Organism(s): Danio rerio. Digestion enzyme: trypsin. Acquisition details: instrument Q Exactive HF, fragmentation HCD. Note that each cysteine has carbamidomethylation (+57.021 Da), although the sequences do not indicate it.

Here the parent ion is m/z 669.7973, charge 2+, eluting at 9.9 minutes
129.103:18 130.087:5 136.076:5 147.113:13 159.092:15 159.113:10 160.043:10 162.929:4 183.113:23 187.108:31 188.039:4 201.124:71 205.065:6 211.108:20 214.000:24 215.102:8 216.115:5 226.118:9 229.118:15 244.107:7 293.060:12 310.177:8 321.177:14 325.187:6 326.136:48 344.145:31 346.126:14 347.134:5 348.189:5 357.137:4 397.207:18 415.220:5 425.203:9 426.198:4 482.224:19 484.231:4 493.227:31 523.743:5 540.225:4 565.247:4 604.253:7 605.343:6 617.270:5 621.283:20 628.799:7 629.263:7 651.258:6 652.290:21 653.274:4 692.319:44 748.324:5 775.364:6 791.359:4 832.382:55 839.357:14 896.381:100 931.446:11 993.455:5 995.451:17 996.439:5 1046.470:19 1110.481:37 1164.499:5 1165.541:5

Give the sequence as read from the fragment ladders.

Precursor record: m/z 669.7973 | charge 2+ | neutral mass 1337.580 Da.

Reading from the C-terminal end, the y series starts at water plus a proton (19.018):
y1 147.113: +128.095 = K
y3 321.177: +174.064 = a gap consistent with S + S
y5 493.227: +172.050 = tentatively D + G, order unknown
y6 621.283: +128.056 = Q
y7 692.319: +71.036 = A
y8 839.357: +147.038 = M(+15.99)
y9 896.381: +57.024 = G
y10 995.451: +99.070 = V
y11 1110.481: +115.030 = D
From the last y ion to the whole peptide (MH+): 228.11 = tentatively D + L/I, or E + V, or M + P, order unknown

Starting from a proton (1.007), the b series reads from the N-terminus:
b2 229.118: +228.111 = tentatively D + L/I, or E + V, or M + P, order unknown
b3 344.145: +115.027 = D

That gives [gap 228.111]DVGM(ox)AQ[gap 172.050][gap 174.064]K; these steps do not settle the rest.

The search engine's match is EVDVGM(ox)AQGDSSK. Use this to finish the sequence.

228.111: EV, 228.111 by calculation
172.050: GD, 172.048 by calculation
174.064: SS, 174.064 by calculation
Calculated mass 1337.577 Da; observed 1337.580 Da.

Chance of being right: 99%
Interpreted peaks: 129.10 y1-H2O | 130.09 y1-NH3 | 147.11 y1 | 187.11 int VD-CO | 201.12 a2 | 205.07 int GM(ox) | 211.11 b2-H2O | 215.10 int VD | 229.12 b2 | 321.18 y3 | 326.14 b3-H2O | 344.15 b3 | 425.20 b4-H2O | 482.22 b5-H2O | 493.23 y5 | 604.25 y6-NH3 | 621.28 y6 | 629.26 b6-H2O | 692.32 y7 | 775.36 y8-CH4SO | 832.38 y9-CH4SO | 839.36 y8 | 896.38 y9 | 931.45 y10-CH4SO | 995.45 y10 | 1046.47 y11-CH4SO | 1110.48 y11